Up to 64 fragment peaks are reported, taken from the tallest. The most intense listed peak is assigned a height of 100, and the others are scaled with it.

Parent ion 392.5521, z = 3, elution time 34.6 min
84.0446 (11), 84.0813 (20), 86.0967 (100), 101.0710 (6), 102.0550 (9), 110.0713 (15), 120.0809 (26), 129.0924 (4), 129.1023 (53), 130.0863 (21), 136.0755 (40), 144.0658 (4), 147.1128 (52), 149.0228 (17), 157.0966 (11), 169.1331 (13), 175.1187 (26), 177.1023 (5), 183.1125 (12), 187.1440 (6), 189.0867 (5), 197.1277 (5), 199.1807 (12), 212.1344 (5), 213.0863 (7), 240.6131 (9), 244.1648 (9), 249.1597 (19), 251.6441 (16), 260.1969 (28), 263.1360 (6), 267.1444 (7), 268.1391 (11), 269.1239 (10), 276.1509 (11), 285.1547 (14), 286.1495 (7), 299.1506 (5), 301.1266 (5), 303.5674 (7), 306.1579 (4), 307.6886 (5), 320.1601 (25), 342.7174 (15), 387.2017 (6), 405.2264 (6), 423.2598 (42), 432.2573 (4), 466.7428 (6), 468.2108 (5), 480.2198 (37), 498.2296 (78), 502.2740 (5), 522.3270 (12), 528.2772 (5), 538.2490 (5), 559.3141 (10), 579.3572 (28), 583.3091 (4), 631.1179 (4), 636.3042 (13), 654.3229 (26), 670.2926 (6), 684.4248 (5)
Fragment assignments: y1 +K at 147.1128, y2 +I at 260.1969, y3 +Y at 423.2598, y3 2+ at 212.1344, y4 +V at 522.3270, y5 +G at 579.3572, b2 +ER at 286.1495, b4 +PD at 498.2296, b5 2+ +V at 299.1506, b6 +G at 654.3229, y1-H2O at 129.1023, y1-NH3 at 130.0863, b2-H2O at 268.1391, b2-NH3 at 269.1239, b4-H2O at 480.2198, b4-H2O 2+ at 240.6131, b6-H2O at 636.3042, a1 at 102.0550, internal-VG at 157.0966, internal-PD at 213.0863, internal-GVY at 320.1601, imm. E-H2O at 84.0446, imm. K-NH3 at 84.0813, imm. L/I at 86.0967, imm. Y at 136.0755
Potential peptides:
1) ERPDVGVYIK: 99%
Theoretical neutral mass: 1174.6346 Da
Mass error: -0.1 ppm
Explained intensity: 66%
From protein: Kinesin-like protein (KIF3A, A0AAA9SDE6)
Residues: 173-182
Measured neutral mass: 1174.634 Da
Order taken from the database: E1-R2, P3-D4

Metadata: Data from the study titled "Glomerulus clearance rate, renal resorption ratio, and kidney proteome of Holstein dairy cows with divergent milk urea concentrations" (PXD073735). Species of origin: Bos taurus. Experimental condition: strain: German Holstein; material: kidney cortex and medulla; medium: total mixed ration, 15% crude protein. Proteins were cut into peptides with trypsin. The measurements were made on Q Exactive HF.